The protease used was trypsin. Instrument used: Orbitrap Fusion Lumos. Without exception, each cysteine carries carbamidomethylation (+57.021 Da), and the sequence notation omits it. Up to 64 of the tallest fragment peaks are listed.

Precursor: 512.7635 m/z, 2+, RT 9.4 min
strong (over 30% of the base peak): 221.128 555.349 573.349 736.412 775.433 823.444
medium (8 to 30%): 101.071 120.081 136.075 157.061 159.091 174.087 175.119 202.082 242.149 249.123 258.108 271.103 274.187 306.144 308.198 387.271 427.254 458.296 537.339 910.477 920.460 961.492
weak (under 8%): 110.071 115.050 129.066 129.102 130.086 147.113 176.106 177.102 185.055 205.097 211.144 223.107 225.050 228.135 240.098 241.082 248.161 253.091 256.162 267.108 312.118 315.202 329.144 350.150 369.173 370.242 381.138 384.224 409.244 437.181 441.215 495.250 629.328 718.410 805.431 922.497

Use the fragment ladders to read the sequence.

Precursor m/z 512.7635 at 2+ works out to 1023.512 Da neutral mass.

y ladder as read from the C-terminus, with water plus a proton (19.018) as the base:
y1 175.119: +156.101 = R
y2 274.187: +99.068 = V
y3 387.271: +113.084 = L/I
y4 573.349: +186.078 = W
y5 736.412: +163.063 = Y
y6 823.444: +87.032 = S
y7 910.477: +87.033 = S
From the last y ion up to MH+: 114.04 = N

Calculated mass 1023.514 Da; matched peptide NSSYWLVR. Caveat: nothing in these steps tells L from I.

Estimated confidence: near certain
Fragment ions: 175.12 y1 +R, 274.19 y2 +V, 387.27 y3 +L, 573.35 y4 +W, 736.41 y5 +Y, 823.44 y6 +S, 910.48 y7 +S, 202.08 b2 +NS, 370.24 y3-NH3, 805.43 y6-H2O, 185.06 b2-NH3, 271.10 b3-H2O, 174.09 a2, 437.18 internal-SYW, 136.08 imm Y, 159.09 imm W
Likely interfering peptide: TFGYPPLTK (2+, m/z 512.28): 147.11 y1, 248.16 y2, 249.12 b2, 306.14 b3, 458.30 y4, 555.35 y5, 718.41 y6, 775.43 y7, 922.50 y8